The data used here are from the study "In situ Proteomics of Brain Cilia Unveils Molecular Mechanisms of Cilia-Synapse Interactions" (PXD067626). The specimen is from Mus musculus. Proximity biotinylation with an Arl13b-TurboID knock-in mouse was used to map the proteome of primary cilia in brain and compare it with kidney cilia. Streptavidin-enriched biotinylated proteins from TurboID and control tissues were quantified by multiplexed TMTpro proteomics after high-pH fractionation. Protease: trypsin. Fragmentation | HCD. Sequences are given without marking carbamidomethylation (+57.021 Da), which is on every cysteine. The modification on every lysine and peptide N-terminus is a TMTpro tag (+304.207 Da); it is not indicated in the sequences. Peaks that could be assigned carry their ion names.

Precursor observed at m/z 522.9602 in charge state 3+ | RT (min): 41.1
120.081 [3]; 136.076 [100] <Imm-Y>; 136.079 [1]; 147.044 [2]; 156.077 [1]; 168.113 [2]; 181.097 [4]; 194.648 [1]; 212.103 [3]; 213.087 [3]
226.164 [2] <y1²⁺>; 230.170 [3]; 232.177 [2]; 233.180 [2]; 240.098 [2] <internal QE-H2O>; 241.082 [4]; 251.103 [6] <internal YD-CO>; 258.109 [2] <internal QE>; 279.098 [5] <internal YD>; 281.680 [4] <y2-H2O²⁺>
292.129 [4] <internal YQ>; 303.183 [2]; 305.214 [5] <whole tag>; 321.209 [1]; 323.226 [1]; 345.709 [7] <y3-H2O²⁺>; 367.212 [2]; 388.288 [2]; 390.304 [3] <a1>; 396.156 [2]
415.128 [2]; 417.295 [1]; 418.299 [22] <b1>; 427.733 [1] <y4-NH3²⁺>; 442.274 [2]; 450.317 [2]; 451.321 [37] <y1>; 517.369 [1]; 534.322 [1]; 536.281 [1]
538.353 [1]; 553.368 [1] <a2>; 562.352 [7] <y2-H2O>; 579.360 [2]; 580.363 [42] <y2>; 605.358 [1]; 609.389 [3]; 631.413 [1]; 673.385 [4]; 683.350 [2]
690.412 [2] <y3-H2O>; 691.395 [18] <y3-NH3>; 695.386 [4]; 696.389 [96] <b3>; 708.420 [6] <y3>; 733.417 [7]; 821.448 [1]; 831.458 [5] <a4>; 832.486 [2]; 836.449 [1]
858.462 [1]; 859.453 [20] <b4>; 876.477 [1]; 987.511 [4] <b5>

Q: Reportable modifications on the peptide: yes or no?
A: Modifications to report: none.

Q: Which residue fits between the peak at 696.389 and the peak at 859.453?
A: The gap amounts to 163.064; the matching residue is tyrosine (Y) at residue mass 163.063.

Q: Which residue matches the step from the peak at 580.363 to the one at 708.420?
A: Observed difference: 128.057. Matching residue: glutamine (Q). Residue mass: 128.059.

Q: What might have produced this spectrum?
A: LYDYQEK
How sure: highly likely
Competing matches: none found

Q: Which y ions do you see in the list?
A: y1, y2 and y3.